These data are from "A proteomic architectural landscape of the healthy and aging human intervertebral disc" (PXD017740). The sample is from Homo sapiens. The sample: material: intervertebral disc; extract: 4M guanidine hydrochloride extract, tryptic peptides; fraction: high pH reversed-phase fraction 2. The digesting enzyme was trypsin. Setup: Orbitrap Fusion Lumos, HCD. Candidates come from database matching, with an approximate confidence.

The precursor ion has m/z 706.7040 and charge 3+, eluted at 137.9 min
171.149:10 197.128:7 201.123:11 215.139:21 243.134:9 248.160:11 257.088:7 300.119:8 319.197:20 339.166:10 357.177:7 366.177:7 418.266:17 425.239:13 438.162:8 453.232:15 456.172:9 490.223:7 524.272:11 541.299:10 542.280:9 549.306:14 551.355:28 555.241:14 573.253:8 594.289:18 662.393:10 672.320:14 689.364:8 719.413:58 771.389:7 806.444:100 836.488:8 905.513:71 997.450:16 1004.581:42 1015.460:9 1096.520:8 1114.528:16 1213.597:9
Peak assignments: -
Rank 1: no peptide assigned